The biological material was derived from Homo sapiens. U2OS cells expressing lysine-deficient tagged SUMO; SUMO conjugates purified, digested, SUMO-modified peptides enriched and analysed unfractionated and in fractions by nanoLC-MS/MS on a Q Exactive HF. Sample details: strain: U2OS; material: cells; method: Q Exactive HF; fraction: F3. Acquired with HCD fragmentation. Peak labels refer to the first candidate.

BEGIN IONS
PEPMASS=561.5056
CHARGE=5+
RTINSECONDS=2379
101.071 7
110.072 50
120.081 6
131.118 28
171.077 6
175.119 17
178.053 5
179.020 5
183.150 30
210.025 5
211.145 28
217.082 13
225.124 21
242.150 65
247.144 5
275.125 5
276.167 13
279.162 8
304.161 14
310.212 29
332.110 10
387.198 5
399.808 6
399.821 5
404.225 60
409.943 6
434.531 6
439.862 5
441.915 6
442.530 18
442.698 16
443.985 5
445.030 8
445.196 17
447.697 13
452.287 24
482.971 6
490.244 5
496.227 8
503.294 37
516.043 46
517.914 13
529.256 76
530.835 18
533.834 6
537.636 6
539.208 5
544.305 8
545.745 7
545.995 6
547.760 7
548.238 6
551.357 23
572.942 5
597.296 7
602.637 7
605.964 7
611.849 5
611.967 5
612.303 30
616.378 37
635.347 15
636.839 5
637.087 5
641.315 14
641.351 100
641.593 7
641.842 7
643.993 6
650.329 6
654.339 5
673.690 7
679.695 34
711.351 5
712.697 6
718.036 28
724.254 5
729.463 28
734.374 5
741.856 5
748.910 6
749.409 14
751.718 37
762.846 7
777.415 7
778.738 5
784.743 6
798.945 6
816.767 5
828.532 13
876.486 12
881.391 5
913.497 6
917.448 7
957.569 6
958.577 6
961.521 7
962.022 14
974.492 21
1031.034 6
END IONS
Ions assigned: 641.351 = y16³⁺; 242.150 = b2; 404.225 = y3; 110.072 = Imm-H; 751.718 = y19³⁺; 503.294 = y4; 616.378 = y5; 679.695 = y17³⁺; 183.150 = internal-PL-CO; 310.212 = internal-PLV; 729.463 = y6; 718.036 = y18³⁺; 211.145 = internal-PL; 452.287 = b4; 551.357 = b5; 225.124 = b2-NH3; 175.119 = y1; 962.022 = y16²⁺+i; 641.315 = internal-PLVTDD; 828.532 = y7; 276.167 = y2; 217.082 = internal-TD; 332.110 = internal-TDD; 101.071 = Imm-Q; 961.521 = y16²⁺; 784.743 = y20³⁺; 958.577 = y8+i; 748.910 = y12²⁺; 957.569 = y8; 387.198 = y3-NH3; 611.849 = y10²⁺; 275.125 = internal-HH
Leading candidate: LQPLVTDDPTQVHHHQEVILVQTR (0.99)
PTMs: none
Elemental formula: C123H199N37O38
Matched intensity: 54%
Bonds covered: 16 of 23
Source protein: Transcriptional repressor protein YY1 (YY1, P25490)
Residues: 86-109
Neutral mass: 2802.492 Da